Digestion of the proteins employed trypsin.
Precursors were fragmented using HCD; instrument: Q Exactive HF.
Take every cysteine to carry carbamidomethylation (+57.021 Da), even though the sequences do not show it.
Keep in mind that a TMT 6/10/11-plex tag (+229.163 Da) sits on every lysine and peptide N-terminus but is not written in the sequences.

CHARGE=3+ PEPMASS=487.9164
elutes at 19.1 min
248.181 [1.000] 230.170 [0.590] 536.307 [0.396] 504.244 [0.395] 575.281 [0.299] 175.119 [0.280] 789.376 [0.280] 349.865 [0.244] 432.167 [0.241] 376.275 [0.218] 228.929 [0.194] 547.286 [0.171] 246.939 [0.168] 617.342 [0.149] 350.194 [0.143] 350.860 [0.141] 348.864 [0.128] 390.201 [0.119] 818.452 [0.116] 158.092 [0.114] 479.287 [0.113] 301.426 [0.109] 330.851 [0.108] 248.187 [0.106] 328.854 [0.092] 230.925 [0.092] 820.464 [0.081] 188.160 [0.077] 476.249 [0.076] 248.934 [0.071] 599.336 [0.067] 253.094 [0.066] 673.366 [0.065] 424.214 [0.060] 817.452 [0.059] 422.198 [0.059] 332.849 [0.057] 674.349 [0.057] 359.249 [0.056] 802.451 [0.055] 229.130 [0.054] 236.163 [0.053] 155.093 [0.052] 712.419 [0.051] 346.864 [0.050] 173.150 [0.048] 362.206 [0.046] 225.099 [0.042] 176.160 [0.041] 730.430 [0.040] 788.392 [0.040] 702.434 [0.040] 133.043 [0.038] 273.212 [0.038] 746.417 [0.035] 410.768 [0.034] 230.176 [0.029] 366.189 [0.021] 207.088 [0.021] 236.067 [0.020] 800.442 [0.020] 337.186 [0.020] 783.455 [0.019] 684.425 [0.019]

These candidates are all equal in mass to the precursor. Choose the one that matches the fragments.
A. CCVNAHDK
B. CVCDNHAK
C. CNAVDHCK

Answer: C, CNAVDHCK. In terms of matched b and y ions, the counts are 2 for A, 2 for B and 10 for C.

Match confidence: 0.99
Labelled peaks:
ion	m/z
immonium C(cam)	133.043
whole tag	230.170
y3^2+	337.186
y1-NH3	359.249
a1	362.206
y1	376.275
b1	390.201
a2	476.249
b2	504.244
y2	536.307
a3	547.286
b3	575.281
y3	673.366
b4	674.349
y4	788.392
b5	789.376